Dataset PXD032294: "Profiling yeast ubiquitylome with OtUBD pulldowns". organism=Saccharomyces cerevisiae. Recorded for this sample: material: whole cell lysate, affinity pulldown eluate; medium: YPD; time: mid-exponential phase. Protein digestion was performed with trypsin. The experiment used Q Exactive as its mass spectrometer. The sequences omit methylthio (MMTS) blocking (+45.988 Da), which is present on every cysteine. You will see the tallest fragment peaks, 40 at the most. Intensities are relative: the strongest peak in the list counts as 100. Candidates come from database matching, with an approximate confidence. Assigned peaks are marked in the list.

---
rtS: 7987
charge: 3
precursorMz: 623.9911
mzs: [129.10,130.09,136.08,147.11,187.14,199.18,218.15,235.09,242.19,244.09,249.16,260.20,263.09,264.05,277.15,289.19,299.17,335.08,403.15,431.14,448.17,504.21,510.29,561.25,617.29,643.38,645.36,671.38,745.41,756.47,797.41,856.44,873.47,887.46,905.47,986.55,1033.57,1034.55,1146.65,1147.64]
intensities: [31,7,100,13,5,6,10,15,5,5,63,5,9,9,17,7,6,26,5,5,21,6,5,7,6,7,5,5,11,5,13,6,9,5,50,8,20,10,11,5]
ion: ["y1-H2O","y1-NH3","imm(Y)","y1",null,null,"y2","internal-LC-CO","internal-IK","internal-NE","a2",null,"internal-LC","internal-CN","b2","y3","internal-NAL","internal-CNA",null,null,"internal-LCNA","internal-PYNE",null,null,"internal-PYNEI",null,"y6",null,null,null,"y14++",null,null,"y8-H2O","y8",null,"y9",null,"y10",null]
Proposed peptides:
  YLCNALIKPYNEIAAK, 99%
Modified residues: only the fixed ones
Formula: C85H136N20O23S2
Calculated monoisotopic mass: 1868.9529 Da
Share of listed intensity explained: 81%
Protein: 5'-deoxynucleotidase YBR242W (YBR242W, P38331)
Stretches of unproven order: Y1-L2, C3-L6, P9-Y10, N11-I13